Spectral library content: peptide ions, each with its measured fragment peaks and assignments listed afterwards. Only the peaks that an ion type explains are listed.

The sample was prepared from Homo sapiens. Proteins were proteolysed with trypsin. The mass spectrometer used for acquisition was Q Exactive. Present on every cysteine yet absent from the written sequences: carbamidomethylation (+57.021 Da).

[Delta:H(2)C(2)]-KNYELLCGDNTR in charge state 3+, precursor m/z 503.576
> 127.123:7 a1
> 133.043:33 immonium C(cam)
> 136.076:4 immonium Y
> 155.118:7 b1
> 158.092:5 y1-NH3
> 173.056:4 int(GD)
> 175.119:19 y1
> 252.133:5 b2-NH3
> 259.139:4 y2-NH3
> 269.161:11 b2
> 276.166:7 y2
> 333.087:8 int(CGD)
> 361.648:6 y6++
> 373.185:10 y3-NH3
> 390.210:34 y3
> 432.225:10 b3
> 488.211:4 y4-NH3
> 505.237:12 y4
> 543.255:5 b4-H2O
> 544.246:11 b4-NH3
> 545.237:11 y5-NH3
> 561.267:36 b4
> 562.258:87 y5
> 646.358:14 a5
> 656.342:9 b5-H2O
> 657.326:8 b5-NH3
> 674.350:54 b5
> 705.264:7 y6-NH3
> 722.289:100 y6
> 787.437:6 b6
> 835.372:11 y7
Reliability: 0.90

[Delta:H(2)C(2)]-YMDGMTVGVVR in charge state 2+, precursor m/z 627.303
> 136.076:11 immonium Y
> 158.092:3 y1-NH3
> 162.091:38 a1
> 173.129:20 int(TV-CO)
> 175.119:19 y1
> 201.124:3 int(TV)
> 256.166:6 int(VGV)
> 257.161:8 y2-NH3
> 274.187:5 y2
> 293.132:100 a2
> 321.127:10 b2
> 413.253:5 y4-NH3
> 430.278:10 y4
> 436.155:12 b3
> 493.175:13 b4
> 529.347:10 y5
> 630.393:22 y6
> 761.436:9 y7
> 818.454:48 y8
> 915.474:5 y9-H2O
> 916.463:3 y9-NH3
> 933.482:86 y9
> 1064.524:4 y10
Reliability: 0.90